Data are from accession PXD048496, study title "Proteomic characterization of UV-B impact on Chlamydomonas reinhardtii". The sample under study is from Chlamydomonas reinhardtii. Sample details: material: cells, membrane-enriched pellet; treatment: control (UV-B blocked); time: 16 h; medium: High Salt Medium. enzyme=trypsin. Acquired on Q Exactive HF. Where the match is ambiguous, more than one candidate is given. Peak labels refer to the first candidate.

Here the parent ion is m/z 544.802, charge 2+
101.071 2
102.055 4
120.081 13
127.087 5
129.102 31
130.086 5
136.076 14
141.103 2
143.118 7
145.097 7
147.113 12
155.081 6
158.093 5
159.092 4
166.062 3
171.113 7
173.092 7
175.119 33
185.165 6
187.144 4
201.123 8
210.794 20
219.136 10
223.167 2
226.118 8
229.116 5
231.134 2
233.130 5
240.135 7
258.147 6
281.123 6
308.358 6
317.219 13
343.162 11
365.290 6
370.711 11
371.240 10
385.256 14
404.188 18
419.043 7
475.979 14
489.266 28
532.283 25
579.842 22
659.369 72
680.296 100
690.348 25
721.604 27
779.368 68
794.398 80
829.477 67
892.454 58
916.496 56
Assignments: y1 +K (147.11) | y3 +GI (317.22) | y5 +GD (489.27) | y7 +GL (659.37) | y9 +GL (829.48) | b2 +AT (173.09) | y1-H2O (129.10) | y1-NH3 (130.09) | b2-H2O (155.08) | a2 (145.10) | internal-SGL-H2O (240.14) | internal-SGL (258.15) | internal-GLGD (343.16)
Best hit: ATSGLGLGDGIK
How sure: high
Molecular formula: C46H81N13O17
Calculated monoisotopic mass: 1087.5873 Da
Bond coverage: 6 of 11
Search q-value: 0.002
Source protein: NADH:ubiquinone oxidoreductase 13 kD-like subunit (CHLRE_03g178250v5, Q6UP30)